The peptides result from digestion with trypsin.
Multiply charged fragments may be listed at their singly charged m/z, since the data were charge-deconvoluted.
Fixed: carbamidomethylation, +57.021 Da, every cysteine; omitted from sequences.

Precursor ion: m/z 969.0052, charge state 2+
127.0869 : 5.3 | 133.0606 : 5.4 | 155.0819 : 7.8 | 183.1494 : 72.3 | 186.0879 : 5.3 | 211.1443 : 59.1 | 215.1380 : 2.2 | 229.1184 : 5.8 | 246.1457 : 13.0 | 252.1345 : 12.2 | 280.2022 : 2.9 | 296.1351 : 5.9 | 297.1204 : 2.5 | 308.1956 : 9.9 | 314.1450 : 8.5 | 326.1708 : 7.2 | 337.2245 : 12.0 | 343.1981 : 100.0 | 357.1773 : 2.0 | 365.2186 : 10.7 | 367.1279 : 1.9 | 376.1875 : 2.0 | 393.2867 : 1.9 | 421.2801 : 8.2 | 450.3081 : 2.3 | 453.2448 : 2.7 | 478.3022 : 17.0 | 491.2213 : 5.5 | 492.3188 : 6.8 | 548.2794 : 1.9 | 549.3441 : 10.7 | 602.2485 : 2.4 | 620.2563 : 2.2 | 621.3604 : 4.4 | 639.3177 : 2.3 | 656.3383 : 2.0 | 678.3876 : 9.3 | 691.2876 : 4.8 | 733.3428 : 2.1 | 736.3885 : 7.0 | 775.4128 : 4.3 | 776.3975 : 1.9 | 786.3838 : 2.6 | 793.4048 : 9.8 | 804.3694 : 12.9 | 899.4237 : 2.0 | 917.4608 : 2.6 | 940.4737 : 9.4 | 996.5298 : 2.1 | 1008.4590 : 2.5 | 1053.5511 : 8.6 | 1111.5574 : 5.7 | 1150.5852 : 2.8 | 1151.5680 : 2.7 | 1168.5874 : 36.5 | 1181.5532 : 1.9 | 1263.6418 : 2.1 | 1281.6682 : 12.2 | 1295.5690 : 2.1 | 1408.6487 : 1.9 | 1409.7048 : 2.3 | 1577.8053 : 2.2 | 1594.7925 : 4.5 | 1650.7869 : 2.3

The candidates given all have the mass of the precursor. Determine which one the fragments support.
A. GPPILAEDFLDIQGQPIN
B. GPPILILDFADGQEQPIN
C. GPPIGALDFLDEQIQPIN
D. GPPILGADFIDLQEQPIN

Option A, GPPILAEDFLDIQGQPIN.

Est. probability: 99%
Fragment annotation: a2 = 127.0869, y1 = 133.0606, b2 = 155.0819, int(PI-CO) = 183.1494, int(QG) = 186.0879, int(PI) = 211.1443, y2-NH3 = 229.1184, y2 = 246.1457, b3 = 252.1345, int(PPI) = 308.1956, int(QGQ) = 314.1450, y3-NH3 = 326.1708, a4 = 337.2245, y3 = 343.1981, int(DIQ) = 357.1773, b4 = 365.2186, int(DFL) = 376.1875, int(PPIL) = 421.2801, a5 = 450.3081, y4-H2O = 453.2448, b5 = 478.3022, int(PPILA) = 492.3188, b6 = 549.3441, int(PPILAE) = 621.3604, y6-NH3 = 639.3177, y6 = 656.3383, b7 = 678.3876, b8-H2O = 775.4128, b8 = 793.4048, b9 = 940.4737, b10 = 1053.5511, b11-H2O = 1150.5852, b11 = 1168.5874, b12-H2O = 1263.6418, b12 = 1281.6682, b13 = 1409.7048, b15-NH3 = 1577.8053, b15 = 1594.7925